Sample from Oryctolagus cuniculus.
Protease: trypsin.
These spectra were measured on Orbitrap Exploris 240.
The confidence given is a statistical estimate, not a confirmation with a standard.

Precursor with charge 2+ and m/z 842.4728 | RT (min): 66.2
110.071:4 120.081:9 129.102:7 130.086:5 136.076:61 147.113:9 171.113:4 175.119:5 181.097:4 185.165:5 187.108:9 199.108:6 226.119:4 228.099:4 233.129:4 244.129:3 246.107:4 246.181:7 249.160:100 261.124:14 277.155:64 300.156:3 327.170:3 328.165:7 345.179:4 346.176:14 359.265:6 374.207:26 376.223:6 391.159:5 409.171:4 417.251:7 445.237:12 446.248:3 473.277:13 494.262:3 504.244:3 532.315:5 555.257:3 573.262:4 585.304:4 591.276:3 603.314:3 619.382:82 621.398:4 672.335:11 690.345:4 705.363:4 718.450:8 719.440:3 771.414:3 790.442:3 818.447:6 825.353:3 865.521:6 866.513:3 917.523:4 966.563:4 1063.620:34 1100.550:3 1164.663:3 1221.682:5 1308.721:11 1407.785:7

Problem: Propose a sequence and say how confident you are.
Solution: YIVSGTPTFVPYLVK
Reliability: 0.99
Also possible: none

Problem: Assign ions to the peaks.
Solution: {"F immonium": 120.081, "y(1)-H2O+": 129.102, "y(1)-NH3+": 130.086, "Y immonium": 136.076, "y(1)+": 147.113, "internal-TP-CO": 171.113, "internal-TP-H2O": 181.097, "internal-VS": 187.108, "internal-TP": 199.108, "internal-VSG-H2O": 226.119, "internal-SGT-H2O": 228.099, "internal-PY-CO": 233.129, "internal-VSG": 244.129, "internal-SGT": 246.107, "y(2)+": 246.181, "a(2)+": 249.160, "internal-PY": 261.124, "b(2)+": 277.155, "internal-TPT": 300.156, "internal-PTF-H2O": 328.165, "internal-VSGT": 345.179, "internal-PTF": 346.176, "y(3)+": 359.265, "internal-PYL": 374.207, "b(3)+": 376.223, "internal-VPYL": 473.277, "y(9)++": 532.315, "b(6)-H2O+": 603.314, "y(5)+": 619.382, "internal-PTFVPY": 705.363, "y(6)+": 718.450, "y(7)+": 865.521, "y(8)+": 966.563, "y(9)+": 1063.620, "y(10)+": 1164.663, "y(11)+": 1221.682, "y(12)+": 1308.721, "y(13)+": 1407.785}

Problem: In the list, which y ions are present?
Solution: y1, y2, y3, y5, y6, y7, y8, y9, y10, y11, y12 and y13.